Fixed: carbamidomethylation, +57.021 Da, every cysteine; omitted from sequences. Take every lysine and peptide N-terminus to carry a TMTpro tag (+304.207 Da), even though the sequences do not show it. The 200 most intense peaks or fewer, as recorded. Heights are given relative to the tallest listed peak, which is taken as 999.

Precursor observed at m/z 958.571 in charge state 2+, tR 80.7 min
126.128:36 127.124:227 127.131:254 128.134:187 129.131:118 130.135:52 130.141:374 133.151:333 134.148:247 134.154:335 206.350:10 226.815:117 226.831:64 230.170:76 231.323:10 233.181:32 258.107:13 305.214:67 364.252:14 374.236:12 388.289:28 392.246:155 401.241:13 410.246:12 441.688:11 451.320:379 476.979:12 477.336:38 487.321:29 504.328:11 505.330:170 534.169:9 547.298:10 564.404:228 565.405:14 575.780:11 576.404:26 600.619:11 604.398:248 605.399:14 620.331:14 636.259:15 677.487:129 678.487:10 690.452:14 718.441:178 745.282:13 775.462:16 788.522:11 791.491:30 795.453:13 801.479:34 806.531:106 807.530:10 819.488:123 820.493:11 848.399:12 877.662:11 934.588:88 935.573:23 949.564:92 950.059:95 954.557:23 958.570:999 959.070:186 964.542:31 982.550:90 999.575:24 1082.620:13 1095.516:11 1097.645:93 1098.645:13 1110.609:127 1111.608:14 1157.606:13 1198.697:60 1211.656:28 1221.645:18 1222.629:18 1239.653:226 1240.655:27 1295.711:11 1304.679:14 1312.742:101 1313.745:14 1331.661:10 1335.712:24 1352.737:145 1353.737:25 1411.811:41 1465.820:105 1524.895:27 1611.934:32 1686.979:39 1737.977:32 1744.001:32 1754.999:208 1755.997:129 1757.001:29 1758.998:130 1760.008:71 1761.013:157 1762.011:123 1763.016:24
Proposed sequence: SLVNTYQEILK (confidence 0.99)
Modified residues: only the fixed ones | Theoretical neutral mass: 1915.1276 Da | Intensity explained: 81% | Cleavages seen: 10 of 10 | Measured neutral mass: 1915.127 Da
Peak identities: 126.128: reporter ion; 127.124: reporter ion; 127.131: reporter ion; 128.134: reporter ion; 129.131: reporter ion; 130.135: reporter ion; 130.141: reporter ion; 133.151: reporter ion; 134.148: reporter ion; 134.154: reporter ion; 258.107: int. QE; 305.214: intact tag; 364.252: a1; 392.246: b1; 451.320: y1; 477.336: a2; 487.321: b2-H2O; 505.330: b2; 564.404: y2; 565.405: y2 13C; 576.404: a3; 604.398: b3; 605.399: b3 13C; 677.487: y3; 678.487: y3 13C; 718.441: b4; 788.522: y4-H2O; 791.491: a5; 801.479: b5-H2O; 806.531: y4; 807.530: y4 13C; 819.488: b5; 820.493: b5 13C; 934.588: y5; 949.564: precursor-H2O^2; 950.059: precursor-H2O^2 13C; 954.557: a6; 958.570: precursor^2; 959.070: precursor^2 13C; 964.542: b6-H2O; 982.550: b6; 1082.620: a7; 1097.645: y6; 1098.645: y6 13C; 1110.609: b7; 1111.608: b7 13C; 1198.697: y7; 1211.656: a8; 1221.645: b8-H2O; 1222.629: b8-NH3; 1239.653: b8; 1240.655: b8 13C; 1295.711: y8-NH3; 1312.742: y8; 1313.745: y8 13C; 1335.712: b9-NH3; 1352.737: b9; 1353.737: b9 13C; 1411.811: y9; 1465.820: b10; 1524.895: y10

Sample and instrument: Digested with trypsin. The measurements were made on Orbitrap Fusion Lumos.